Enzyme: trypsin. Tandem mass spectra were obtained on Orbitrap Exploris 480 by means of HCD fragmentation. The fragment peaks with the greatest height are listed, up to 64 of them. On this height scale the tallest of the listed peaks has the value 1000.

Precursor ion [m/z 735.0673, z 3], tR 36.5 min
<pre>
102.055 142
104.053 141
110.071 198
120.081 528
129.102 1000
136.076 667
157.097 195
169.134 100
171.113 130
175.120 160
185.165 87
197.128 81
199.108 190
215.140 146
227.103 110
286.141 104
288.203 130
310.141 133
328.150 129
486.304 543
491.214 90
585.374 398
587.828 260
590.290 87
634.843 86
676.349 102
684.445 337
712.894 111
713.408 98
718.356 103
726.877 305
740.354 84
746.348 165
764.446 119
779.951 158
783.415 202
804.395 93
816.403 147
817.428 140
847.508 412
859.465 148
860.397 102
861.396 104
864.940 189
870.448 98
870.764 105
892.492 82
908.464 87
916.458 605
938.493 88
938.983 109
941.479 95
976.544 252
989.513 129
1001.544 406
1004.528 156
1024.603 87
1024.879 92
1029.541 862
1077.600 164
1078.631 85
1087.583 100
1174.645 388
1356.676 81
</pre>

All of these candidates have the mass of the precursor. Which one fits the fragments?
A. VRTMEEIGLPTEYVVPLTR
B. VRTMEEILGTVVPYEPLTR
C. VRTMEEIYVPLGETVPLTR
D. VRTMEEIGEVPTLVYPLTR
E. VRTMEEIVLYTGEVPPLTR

Answer: A (VRTMEEIGLPTEYVVPLTR).

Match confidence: 0.99
What each peak is: 1029.541 -> b9; 136.076 -> Y immonium; 916.458 -> b8; 486.304 -> y4; 120.081 -> b2-NH3^2; 847.508 -> y7; 1001.544 -> a9; 585.374 -> y5; 1174.645 -> y10; 684.445 -> y6; 587.828 -> y10^2; 976.544 -> y8; 199.108 -> PT internal; 746.348 -> b6; 1077.600 -> y9; 175.120 -> y1; 215.140 -> LT internal; 102.055 -> E immonium; 104.053 -> M immonium; 310.141 -> PTE-H2O internal; 171.113 -> IG internal; 328.150 -> PTE internal; 718.356 -> a6; 169.134 -> VP-CO internal; 491.214 -> PTEY internal; 1356.676 -> b12; 197.128 -> VP internal